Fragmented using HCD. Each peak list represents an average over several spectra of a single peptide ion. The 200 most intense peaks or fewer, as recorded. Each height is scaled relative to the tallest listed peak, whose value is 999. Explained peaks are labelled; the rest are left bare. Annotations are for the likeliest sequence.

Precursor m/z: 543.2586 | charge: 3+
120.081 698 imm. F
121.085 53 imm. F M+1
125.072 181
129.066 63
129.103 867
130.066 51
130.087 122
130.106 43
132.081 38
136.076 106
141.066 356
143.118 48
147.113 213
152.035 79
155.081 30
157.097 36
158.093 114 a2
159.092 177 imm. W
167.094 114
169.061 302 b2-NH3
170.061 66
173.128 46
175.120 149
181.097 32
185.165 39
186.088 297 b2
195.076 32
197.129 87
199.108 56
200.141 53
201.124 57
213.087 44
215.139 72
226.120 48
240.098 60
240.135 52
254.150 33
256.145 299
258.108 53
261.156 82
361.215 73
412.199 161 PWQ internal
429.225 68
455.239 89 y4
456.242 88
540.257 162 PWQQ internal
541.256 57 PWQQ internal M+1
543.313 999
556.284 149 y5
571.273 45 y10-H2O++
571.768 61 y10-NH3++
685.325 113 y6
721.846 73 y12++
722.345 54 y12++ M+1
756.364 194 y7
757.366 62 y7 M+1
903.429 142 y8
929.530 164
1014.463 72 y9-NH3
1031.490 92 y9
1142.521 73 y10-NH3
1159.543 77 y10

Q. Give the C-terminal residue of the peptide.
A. Glycine, symbol G.

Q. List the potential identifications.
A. ANPWQQFAETHNKG
Confidence: 99%

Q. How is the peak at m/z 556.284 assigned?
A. m/z 556.284 is labelled y5, which refers to the last 5 residues (THNKG), charge 1+.

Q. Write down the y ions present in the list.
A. y4, y5, y6, y7, y8, y9, y10 and y12.

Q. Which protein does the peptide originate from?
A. Small ribosomal subunit protein bS1 (rpsA, P0AG67), residues 351 to 364.

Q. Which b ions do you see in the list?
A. b2.